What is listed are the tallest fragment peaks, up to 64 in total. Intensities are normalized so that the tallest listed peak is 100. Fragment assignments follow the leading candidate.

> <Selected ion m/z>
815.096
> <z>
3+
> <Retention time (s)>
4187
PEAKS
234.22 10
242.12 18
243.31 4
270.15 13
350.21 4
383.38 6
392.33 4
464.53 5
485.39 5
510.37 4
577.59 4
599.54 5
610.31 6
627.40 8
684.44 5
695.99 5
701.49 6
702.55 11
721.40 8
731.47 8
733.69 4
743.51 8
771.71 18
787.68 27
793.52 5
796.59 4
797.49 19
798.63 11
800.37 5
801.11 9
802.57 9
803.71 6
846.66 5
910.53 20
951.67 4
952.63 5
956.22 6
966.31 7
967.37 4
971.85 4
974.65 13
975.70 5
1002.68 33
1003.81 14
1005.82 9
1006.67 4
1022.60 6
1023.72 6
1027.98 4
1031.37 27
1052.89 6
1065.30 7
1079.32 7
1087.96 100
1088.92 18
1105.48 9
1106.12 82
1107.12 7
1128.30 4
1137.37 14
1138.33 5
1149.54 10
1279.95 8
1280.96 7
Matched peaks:
| m/z | ion |
|---|---|
| 234.22 | y2 +SK |
| 695.99 | y12^2 |
| 974.65 | y17^2 |
| 1031.37 | y18^2 +L |
| 1087.96 | y19^2 +I |
| 1137.37 | y20^2 +V |
| 270.15 | b2 +(cam)-LV |
| 956.22 | b16^2 |
| 1005.82 | b17^2 +V |
| 1105.48 | b19^2 +AE |
| 1149.54 | b20^2 +S |
| 793.52 | b7-H2O |
| 242.12 | a2 |
Peptide: (cam)-LVILEGELERSEERAEVAESK
Confidence in the match: 75%
Measured neutral mass: 2442.266 Da

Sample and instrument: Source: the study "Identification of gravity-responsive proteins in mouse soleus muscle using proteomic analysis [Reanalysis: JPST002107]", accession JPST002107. The specimen is from Mus musculus. Soleus muscle proteins, apparently split into soluble and insoluble fractions, tryptic digestion, LC-MS/MS data-dependent acquisition on LTQ Orbitrap Elite; Mascot search against UniProt, 1% FDR; label-free quantification in Progenesis. Experimental condition: strain: C57BL/6J; material: soleus muscle; treatment: spaceflight. Protease: trypsin. Measured on LTQ Orbitrap Elite. Fragments were measured at unit resolution, so match them within 0.5 m/z.